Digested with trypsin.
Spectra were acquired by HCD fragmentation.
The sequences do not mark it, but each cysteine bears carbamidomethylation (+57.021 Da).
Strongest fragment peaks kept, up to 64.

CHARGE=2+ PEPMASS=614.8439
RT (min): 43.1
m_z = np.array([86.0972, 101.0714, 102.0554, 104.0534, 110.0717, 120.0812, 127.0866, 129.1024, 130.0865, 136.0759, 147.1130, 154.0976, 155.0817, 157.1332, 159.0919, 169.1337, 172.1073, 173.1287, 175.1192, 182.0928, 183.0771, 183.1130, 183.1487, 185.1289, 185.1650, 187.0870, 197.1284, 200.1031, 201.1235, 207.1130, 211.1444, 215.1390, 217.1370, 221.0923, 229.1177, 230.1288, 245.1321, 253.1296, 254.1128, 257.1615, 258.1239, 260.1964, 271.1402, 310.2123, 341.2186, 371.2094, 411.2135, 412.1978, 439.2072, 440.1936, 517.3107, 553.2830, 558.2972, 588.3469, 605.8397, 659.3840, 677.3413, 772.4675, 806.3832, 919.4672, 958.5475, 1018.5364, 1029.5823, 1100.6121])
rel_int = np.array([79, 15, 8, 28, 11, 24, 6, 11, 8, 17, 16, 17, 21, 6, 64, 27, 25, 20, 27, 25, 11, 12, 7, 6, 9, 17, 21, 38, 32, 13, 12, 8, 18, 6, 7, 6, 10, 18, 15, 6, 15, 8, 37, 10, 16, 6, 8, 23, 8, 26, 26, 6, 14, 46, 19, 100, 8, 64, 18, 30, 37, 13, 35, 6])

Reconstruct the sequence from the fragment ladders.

In neutral form, the 2+ precursor at m/z 614.8439 has a mass of 1227.673 Da.

The y ladder begins at 19.018 (water plus a proton) and is read from the C-terminus:
y1 175.1192: +156.1014 = R
y? 517.3107: +342.1915 = a gap that could be R + W
y? 588.3469: +71.0362 = A
y? 659.3840: +71.0371 = A
y? 772.4675: +113.0835 = L/I
y? 958.5475: +186.0800 = W
y? 1029.5823: +71.0348 = A
y? 1100.6121: +71.0298 = A
Step from the last y ion to MH+: 128.07 = Q

The b ions, taken from the N-terminus, build up from a proton (1.007):
b2 200.1031: +199.0958 = a gap that could be A + Q
b3 271.1402: +71.0371 = A

The steps fix QAAWLAA[342.1915 Da]R, where a mass stands for residues that they leave open. Read L as L or I.

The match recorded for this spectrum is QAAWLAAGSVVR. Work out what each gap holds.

The gap of 342.1915 is GSVV, calculated 342.190.
Its calculated mass is 1227.672 Da, and the precursor gives 1227.673.

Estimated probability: 0.99
Assigned peaks: y1 (175.1192), y5 (517.3107), y6 (588.3469), y7 (659.3840), y8 (772.4675), y9 (958.5475), y10 (1029.5823), y11 (1100.6121), b2 (200.1031), b3 (271.1402), y2-NH3 (257.1615), b2-H2O (182.0928), b2-NH3 (183.0771), b3-H2O (253.1296), b3-NH3 (254.1128), b4-H2O (439.2072), b4-NH3 (440.1936), b5-NH3 (553.2830), a1 (101.0714), a2 (172.1073), precursor-H2O++ (605.8397), internal LA-CO (157.1332), internal LA (185.1289), internal AW-CO (230.1288), internal AW (258.1239), internal AWL (371.2094), Imm-L/I (86.0972), Imm-W (159.0919)